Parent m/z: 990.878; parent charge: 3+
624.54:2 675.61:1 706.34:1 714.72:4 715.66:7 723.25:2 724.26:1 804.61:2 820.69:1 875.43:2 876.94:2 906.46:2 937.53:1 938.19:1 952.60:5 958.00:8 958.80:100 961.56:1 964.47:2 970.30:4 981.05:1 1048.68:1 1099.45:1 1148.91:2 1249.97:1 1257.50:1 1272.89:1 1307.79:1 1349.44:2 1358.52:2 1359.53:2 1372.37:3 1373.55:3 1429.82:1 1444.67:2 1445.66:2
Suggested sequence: (+229.16)-EVSSK(+229.16)EEQS(+79.97)PVK(+229.16)AEVAEK(+229.16)
Confidence: moderate, 70%
Other contenders: (+229.16)-EVS(+79.97)SK(+229.16)EEQSPVK(+229.16)AEVAEK(+229.16) - very weak, 10%; (+229.16)-EVSS(+79.97)K(+229.16)EEQSPVK(+229.16)AEVAEK(+229.16) - very weak, 10%
Protein's organism: Mus musculus
Measured neutral mass: 2969.612 Da
What each peak is for the first candidate:
875.43,y6
958.00,precursor-H3PO4+++
1444.67,b9-H3PO4

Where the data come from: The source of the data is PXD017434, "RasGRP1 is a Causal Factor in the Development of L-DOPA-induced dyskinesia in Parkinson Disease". The specimen is from Mus musculus. Conditions of this sample: material: striatum; treatment: L-DOPA; extract: phosphopeptide enrichment (Fe-NTA). Digestion was done with trypsin. The mass spectrometer used was Orbitrap Fusion, with CID as the fragmentation method. Low-resolution MS/MS; allow 0.5 m/z on fragment masses.